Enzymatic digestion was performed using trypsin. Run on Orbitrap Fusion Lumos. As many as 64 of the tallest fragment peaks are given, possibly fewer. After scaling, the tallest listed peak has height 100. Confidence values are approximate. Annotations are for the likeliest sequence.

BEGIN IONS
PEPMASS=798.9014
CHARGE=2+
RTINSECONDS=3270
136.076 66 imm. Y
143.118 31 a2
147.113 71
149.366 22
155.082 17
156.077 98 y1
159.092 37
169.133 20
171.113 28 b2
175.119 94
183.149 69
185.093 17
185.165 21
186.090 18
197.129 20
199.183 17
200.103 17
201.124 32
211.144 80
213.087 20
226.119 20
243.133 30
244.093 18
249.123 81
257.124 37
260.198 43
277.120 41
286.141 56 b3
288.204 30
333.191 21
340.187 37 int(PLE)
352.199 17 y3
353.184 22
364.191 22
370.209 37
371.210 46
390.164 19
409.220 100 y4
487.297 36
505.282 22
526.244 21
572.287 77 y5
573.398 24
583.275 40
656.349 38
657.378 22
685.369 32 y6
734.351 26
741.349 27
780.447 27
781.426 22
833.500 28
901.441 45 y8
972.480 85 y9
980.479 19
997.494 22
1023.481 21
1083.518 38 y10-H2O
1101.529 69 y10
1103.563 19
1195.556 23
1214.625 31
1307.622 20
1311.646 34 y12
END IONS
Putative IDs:
1) IGDPLEADTLYGPVH | 99%
Modified residues: none; Molecular formula: C72H109N17O24; Theoretical neutral mass: 1595.7831 Da; Error: +3.2 ppm; Matched intensity: 35%; Backbone bonds with an ion: 10 of 14; Observed mass: 1595.788 Da; Order taken from the database: I1-G2, P4-L5, D8-T9, P13-V14